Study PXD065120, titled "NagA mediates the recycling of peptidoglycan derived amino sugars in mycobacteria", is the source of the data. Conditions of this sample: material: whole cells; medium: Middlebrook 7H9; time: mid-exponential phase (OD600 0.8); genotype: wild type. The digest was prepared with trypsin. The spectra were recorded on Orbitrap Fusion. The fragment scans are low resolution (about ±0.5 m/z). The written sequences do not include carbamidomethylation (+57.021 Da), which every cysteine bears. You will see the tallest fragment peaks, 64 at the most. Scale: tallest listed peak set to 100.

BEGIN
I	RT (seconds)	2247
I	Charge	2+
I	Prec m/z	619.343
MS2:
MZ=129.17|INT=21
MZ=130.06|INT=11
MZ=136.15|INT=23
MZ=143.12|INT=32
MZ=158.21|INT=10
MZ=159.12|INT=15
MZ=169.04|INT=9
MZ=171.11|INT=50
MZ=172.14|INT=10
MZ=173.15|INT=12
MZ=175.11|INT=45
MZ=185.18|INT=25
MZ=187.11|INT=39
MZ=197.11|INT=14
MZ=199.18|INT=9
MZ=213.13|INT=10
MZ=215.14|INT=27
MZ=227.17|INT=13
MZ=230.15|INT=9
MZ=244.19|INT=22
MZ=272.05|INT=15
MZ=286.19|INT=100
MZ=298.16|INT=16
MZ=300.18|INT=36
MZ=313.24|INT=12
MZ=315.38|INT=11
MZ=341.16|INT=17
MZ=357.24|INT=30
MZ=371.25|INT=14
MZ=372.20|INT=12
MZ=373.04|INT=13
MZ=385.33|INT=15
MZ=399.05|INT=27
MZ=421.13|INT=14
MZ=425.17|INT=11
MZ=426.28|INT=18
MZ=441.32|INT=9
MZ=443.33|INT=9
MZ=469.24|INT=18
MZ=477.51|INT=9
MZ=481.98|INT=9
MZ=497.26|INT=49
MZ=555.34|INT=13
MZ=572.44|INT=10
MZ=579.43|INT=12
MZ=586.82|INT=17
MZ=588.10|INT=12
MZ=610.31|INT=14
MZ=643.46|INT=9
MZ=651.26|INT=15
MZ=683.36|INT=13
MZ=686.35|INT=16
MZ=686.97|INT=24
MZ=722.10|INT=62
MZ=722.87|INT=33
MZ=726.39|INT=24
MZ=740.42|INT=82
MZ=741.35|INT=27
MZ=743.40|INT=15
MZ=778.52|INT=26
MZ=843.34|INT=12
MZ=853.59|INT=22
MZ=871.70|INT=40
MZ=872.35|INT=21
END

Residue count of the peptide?
12 residues in total.

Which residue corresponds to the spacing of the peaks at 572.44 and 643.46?
A gap of 71.02 fits alanine (A), residue mass 71.04.

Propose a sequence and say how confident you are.
1. VADVLPAEQAPK - 99%

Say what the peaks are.
129.17 y1-H2O, 143.12 a2, 171.11 b2, 227.17 y2-NH3, 244.19 y2, 286.19 b3, 298.16 y3-NH3, 357.24 a4, 385.33 b4, 426.28 y4-NH3, 443.33 y4, 555.34 y5-NH3, 572.44 y5, 610.31 parent-H2O++, 643.46 y6, 740.42 y7, 741.35 y7 iso1, 853.59 y8

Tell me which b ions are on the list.
b2, b3 and b4.

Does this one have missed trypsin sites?
Missed sites: 0.

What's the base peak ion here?
The annotation at m/z 286.19 is b3, which stands for the first 3 residues (VAD), charge 1+.